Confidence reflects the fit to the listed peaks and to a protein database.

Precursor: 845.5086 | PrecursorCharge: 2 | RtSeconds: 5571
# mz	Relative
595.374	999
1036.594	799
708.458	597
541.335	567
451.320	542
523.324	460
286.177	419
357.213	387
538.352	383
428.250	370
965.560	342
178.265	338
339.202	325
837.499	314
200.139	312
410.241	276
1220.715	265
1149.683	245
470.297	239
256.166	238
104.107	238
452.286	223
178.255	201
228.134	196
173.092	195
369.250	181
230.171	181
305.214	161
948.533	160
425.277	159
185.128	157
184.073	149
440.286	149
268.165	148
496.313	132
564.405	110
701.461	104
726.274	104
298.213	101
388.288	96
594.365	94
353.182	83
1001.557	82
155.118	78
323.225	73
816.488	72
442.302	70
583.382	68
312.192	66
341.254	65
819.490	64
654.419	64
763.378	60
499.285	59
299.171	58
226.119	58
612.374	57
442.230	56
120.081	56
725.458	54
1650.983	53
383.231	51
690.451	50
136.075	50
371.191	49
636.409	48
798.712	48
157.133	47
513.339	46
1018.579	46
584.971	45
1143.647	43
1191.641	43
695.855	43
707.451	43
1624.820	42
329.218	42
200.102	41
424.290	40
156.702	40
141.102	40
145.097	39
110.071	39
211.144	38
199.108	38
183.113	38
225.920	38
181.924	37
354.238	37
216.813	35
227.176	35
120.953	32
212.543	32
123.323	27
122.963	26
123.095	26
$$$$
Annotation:
  145.10 a2
  157.13 AL-CO internal
  173.09 b2
  185.13 AL internal
  200.10 AQ internal
  256.17 ALA internal
  268.17 b3-H2O
  286.18 b3
  298.21 LAL internal
  305.21 cleaved tag
  329.22 a4
  339.20 b4-H2O
  353.18 QEL-H2O internal
  357.21 b4
  369.25 ALAL internal
  371.19 QEL internal
  442.23 IAQE internal
  442.30 a5
  451.32 y1
  452.29 b5-H2O
  470.30 b5
  513.34 a6
  523.32 b6-H2O
  538.35 y2
  541.34 b6
  595.37 y3
  636.41 b7-H2O
  654.42 b7
  690.45 y4-H2O
  707.45 b8-H2O
  708.46 y4
  725.46 b8
  819.49 y5-H2O
  837.50 y5
  948.53 y6-NH3
  965.56 y6
  1018.58 y7-H2O
  1036.59 y7
  1149.68 y8
  1220.72 y9
Candidate: TALALAIAQELGSK[TMTpro]
Confidence: 0.99
Modifications: a TMTpro tag on K14
Calculated monoisotopic mass: 1688.9997 Da
Precursor mass error: +1.7 ppm
Share of listed intensity explained: 65%
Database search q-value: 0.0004
From protein: RuvB-like 1 (Ruvbl1, P60122)
Protein's organism: Mus musculus
Precursor neutral mass: 1689.003 Da
Stretches of unproven order: T1-A2

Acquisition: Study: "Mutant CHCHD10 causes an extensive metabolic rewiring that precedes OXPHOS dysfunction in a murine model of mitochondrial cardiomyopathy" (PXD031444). The sample was prepared from Mus musculus. Recorded for this sample: material: heart. The sample was digested using trypsin. The measurements used Orbitrap Fusion Lumos as the mass spectrometer and HCD for fragmentation.